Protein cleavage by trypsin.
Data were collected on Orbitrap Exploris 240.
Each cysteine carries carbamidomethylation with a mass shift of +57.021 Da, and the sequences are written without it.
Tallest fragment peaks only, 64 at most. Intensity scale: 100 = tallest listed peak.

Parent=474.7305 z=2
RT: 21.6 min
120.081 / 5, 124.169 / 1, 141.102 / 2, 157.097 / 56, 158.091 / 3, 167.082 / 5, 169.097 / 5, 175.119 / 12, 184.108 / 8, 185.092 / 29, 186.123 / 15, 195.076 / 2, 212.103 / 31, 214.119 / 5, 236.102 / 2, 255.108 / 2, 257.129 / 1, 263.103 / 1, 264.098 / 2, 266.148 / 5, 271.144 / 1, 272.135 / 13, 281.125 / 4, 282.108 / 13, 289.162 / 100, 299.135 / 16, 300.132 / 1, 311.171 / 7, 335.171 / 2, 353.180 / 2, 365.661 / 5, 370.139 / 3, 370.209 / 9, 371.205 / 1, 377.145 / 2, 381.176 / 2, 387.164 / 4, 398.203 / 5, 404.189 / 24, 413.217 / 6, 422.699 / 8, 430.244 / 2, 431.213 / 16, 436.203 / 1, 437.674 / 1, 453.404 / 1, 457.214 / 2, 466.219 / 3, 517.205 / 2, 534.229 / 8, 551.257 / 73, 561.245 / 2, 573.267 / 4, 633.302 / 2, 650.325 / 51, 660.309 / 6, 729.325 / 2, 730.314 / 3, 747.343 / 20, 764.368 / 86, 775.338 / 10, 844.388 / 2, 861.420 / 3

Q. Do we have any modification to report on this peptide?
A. No, nothing to report.

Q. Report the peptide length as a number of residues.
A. Its length is 8 residues.

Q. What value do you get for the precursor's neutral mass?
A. Result 947.446 Da; calc: (m/z − 1.00728) × 2.

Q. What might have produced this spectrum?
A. SPNVFDNR
How sure: secure, 99%
Lower-ranked matches: none close

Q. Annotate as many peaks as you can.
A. imm. F (120.08); a2 (157.10); y1-NH3 (158.09); b2-H2O (167.08); y1 (175.12); int PN-CO (184.11); b2 (185.09); int NV-CO (186.12); int PN (212.10); int NV (214.12); int FD (263.10); y2-NH3 (272.14); b3-H2O (281.13); b3-NH3 (282.11); y2 (289.16); b3 (299.14); int PNV (311.17); a4 (370.21); int FDN (377.15); b4-NH3 (381.18); y3-NH3 (387.16); b4 (398.20); y3 (404.19); y7-NH3++ (422.70); y7++ (431.21); p-NH3++ (466.22); y4-NH3 (534.23); y4 (551.26); int PNVFD (573.27); y5-NH3 (633.30); y5 (650.33); y6-NH3 (747.34); y6 (764.37); y7-NH3 (844.39); y7 (861.42)